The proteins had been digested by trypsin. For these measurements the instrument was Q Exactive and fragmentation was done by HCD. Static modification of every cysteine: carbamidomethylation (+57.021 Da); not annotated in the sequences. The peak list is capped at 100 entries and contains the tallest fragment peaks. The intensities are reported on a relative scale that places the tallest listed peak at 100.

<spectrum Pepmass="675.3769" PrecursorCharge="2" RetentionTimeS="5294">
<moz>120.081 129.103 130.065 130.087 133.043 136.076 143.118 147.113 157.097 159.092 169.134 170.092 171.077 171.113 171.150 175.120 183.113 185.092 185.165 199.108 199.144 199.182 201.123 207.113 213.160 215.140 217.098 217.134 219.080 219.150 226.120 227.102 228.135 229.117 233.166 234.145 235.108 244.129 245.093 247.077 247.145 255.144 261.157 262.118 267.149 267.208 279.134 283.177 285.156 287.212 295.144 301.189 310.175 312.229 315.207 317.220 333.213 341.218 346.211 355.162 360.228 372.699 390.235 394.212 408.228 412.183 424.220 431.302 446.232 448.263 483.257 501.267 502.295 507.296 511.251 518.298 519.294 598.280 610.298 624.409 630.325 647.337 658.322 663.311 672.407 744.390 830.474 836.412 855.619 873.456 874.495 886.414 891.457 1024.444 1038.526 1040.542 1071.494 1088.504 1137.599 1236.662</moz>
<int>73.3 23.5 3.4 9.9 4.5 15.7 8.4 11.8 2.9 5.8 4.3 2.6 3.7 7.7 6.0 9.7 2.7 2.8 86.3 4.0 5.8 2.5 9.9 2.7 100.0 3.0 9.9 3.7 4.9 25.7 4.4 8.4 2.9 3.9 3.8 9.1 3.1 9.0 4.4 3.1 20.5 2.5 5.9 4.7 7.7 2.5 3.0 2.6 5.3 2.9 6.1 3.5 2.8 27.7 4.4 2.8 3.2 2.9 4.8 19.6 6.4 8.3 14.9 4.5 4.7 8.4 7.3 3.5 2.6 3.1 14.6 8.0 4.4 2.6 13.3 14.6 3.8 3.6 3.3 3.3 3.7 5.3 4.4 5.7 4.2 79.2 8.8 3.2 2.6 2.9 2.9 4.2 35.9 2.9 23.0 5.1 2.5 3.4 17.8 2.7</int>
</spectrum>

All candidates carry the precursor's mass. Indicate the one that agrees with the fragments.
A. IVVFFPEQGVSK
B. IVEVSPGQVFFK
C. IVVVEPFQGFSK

Option: A; peptide: IVVFFPEQGVSK. Ion types: b and y; matched: 15 for A, 4 for B and 7 for C.

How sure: secure, 99%
Assignments:
  120.081 immonium F
  129.103 y1-H2O
  130.087 y1-NH3
  147.113 y1
  157.097 int(GV)
  171.150 int(VV-CO)
  185.165 a2
  199.108 int(PE-CO)
  199.144 int(VV)
  213.160 b2
  219.150 int(VF-CO)
  226.120 int(GVS-H2O)
  227.102 int(PE)
  234.145 y2
  244.129 int(GVS)
  247.145 int(VF)
  267.149 int(FF-CO)
  285.156 int(QGV)
  295.144 int(FF)
  312.229 b3
  333.213 y3
  346.211 int(VVF)
  355.162 int(PEQ)
  372.699 y7(2+)
  390.235 y4
  394.212 int(VFF)
  412.183 int(PEQG)
  446.232 y8(2+)
  501.267 y5-NH3
  511.251 y9-NH3(2+)
  518.298 y5
  598.280 int(PEQGVS)
  647.337 y6
  744.390 y7
  891.457 y8
  1038.526 y9
  1137.599 y10
  1236.662 y11